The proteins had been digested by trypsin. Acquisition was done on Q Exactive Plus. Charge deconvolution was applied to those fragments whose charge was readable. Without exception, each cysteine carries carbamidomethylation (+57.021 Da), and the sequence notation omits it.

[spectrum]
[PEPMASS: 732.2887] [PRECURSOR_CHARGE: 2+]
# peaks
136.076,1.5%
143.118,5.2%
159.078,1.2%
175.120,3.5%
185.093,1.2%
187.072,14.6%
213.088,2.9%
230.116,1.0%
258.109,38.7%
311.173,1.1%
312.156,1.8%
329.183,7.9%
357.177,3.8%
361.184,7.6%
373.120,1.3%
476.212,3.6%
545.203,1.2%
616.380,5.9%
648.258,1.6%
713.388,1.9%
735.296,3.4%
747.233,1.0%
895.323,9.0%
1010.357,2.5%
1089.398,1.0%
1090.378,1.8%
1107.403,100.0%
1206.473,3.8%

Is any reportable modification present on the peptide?
Nope.

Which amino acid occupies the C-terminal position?
R = arginine.

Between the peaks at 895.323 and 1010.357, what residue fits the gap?
Taking the difference yields 115.034, in agreement with aspartate (D), residue mass 115.027.

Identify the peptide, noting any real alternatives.
GEAVPDCSGDDGER
Reliability: 99%
Not ruled out: none

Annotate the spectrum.
175.120 [y1+], 361.184 [y3+], 476.212 [y4+], 648.258 [y6+], 735.296 [y7+], 895.323 [y8+], 1010.357 [y9+], 1107.403 [y10+], 1206.473 [y11+], 187.072 [b2+], 258.109 [b3+], 357.177 [b4+], 1089.398 [y10-H2O+], 1090.378 [y10-NH3+], 545.203 [y10-H2O++], 159.078 [a2+], 230.116 [a3+], 329.183 [a4+], 185.093 [int PD-CO], 213.088 [int PD], 312.156 [int VPD], 373.120 [int PDC]

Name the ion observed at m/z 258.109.
The annotation at m/z 258.109 is b3+, which stands for the first 3 residues (GEA), charge 1+.

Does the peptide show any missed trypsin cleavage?
Missed cleavages: none.

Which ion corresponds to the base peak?
It is y10+ at m/z 1107.403: the last 10 residues (PDCSGDDGER), charge 1+.

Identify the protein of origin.
Inositol 2-dehydrogenase (iolG, A0AAW6SEK8), residues 295 to 308; the same sequence is also encoded elsewhere (other genes: 1).